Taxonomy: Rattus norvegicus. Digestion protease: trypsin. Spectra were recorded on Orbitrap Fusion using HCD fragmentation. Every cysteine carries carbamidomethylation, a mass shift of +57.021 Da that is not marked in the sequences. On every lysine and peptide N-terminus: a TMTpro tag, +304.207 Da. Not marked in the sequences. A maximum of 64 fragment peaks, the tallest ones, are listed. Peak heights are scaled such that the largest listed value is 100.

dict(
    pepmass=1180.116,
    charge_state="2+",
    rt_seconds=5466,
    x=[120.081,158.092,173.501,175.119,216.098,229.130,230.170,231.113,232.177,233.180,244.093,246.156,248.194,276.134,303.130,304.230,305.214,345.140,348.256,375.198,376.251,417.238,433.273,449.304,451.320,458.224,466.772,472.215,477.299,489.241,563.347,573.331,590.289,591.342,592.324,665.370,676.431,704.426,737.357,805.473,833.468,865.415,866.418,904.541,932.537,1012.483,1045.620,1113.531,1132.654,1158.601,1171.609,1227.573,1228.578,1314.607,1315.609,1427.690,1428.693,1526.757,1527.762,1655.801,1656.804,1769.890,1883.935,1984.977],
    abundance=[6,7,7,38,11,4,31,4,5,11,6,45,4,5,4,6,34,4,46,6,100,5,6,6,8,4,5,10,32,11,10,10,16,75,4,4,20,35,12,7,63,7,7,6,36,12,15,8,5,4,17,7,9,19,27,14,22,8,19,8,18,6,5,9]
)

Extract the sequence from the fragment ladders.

Precursor: m/z 1180.116; charge: 2+; neutral mass: 2358.217 Da.

Reading from the C-terminal end, the y series starts at water plus a proton (19.018):
y1 175.119: +156.101 = R
y2 246.156: +71.037 = A
y3 375.198: +129.042 = E
y4 489.241: +114.043 = N
y5 590.289: +101.048 = T
y6 737.357: +147.068 = F
y7 865.415: +128.058 = Q
y8 1012.483: +147.068 = F
y9 1113.531: +101.048 = T
y10 1227.573: +114.042 = N
y11 1314.607: +87.034 = S
y12 1427.690: +113.083 = L/I
y13 1526.757: +99.067 = V
y14 1655.801: +129.044 = E
What is left from the last y ion to MH+: 703.42 = an unresolved gap

b-ion series, N-terminus onward, starting at 1.007 (a proton):
b1 376.251: +375.244 = A with the terminal +304.21
b2 477.299: +101.048 = T
b3 591.342: +114.043 = N
b4 704.426: +113.084 = L/I
b5 833.468: +129.042 = E
b6 932.537: +99.069 = V
b7 1045.620: +113.083 = L/I
b8 1132.654: +87.034 = S

The spectrum is assigned to ATNIEVLSNTFQFTNEAR, calculated mass 2358.214 Da. Caveat: nothing in these steps tells L from I.

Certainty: almost certain
Fragment assignments: 376.251 (b1); 591.342 (b3); 833.468 (b5); 348.256 (a1); 246.156 (y2); 175.119 (y1); 932.537 (b6); 704.426 (b4); 305.214 (tag ion); 477.299 (b2); 1315.609 (y11 M+1); 1428.693 (y12 M+1); 676.431 (a4); 1314.607 (y11); 1171.609 (parent-17^2); 590.289 (y5); 1045.620 (b7); 1427.690 (y12); 1012.483 (y8); 737.357 (y6); 216.098 (internal TN); 489.241 (y4); 563.347 (a3); 472.215 (y4-17); 573.331 (b3-18); 1228.578 (y10 M+1); 1526.757 (y13); 1655.801 (y14); 1113.531 (y9); 1227.573 (y10); 158.092 (y1-17); 805.473 (a5); 866.418 (y7 M+1); 865.415 (y7); 120.081 (imm(F)); 375.198 (y3); 244.093 (internal NE); 904.541 (a6); 449.304 (a2); 1132.654 (b8); 276.134 (internal FQ); 458.224 (internal TNIE); 229.130 (y2-17); 345.140 (internal TNE); 303.130 (internal SNT)